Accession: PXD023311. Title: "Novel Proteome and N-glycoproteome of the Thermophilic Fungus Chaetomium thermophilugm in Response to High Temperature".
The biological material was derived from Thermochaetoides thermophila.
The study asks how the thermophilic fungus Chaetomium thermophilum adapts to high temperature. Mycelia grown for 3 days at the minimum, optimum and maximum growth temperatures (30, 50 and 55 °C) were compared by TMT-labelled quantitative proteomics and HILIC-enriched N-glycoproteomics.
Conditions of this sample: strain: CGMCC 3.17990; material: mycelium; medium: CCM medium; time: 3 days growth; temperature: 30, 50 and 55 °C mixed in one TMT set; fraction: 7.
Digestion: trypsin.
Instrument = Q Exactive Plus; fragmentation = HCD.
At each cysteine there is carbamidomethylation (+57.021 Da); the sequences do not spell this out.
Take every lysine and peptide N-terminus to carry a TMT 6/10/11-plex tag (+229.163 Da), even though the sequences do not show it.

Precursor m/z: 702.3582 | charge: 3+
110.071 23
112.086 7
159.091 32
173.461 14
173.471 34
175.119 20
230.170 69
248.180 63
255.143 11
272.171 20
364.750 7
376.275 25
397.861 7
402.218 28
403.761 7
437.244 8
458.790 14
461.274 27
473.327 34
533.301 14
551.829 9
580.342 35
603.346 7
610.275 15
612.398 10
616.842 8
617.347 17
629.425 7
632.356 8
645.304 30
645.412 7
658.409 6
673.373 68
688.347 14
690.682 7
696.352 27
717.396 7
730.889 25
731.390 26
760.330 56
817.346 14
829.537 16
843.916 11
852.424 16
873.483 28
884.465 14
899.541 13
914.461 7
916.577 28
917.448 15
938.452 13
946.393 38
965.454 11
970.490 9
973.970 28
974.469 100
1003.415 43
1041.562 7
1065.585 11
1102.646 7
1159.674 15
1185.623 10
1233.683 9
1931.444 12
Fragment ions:
* 112.086 = immonium R-NH3
* 159.091 = immonium W
* 175.119 = y1
* 230.170 = cleaved tag
* 255.143 = y2-NH3
* 272.171 = y2
* 364.750 = y4++
* 402.218 = b2
* 458.790 = y6++
* 551.829 = y7++
* 580.342 = y8++
* 612.398 = y3-NH3
* 629.425 = y3
* 645.304 = b4
* 645.412 = internal STVK
* 673.373 = y10++
* 696.352 = parent-H2O+++
* 730.889 = y11++
* 731.390 = y11++ iso1
* 760.330 = b5
* 817.346 = b6
* 829.537 = y5
* 843.916 = y13-NH3++
* 852.424 = y13++
* 899.541 = y6-NH3
* 916.577 = y6
* 917.448 = b13++
* 946.393 = b7
* 1003.415 = b8
* 1102.646 = y7
* 1159.674 = y8
Match: GDQDDGEGWSTVKPR
How sure: confident, 99%
Formula: C84[13C]8H143N23[15N]2O31; Matched intensity: 54%; Bonds covered: 12 of 14; Protein: Uncharacterized protein (CTHT_0033390, G0S5R9); Residues: 154-168; Taxon: Chaetomium thermophilum; Residues whose order the peaks leave open: G1-D2, Q3-D4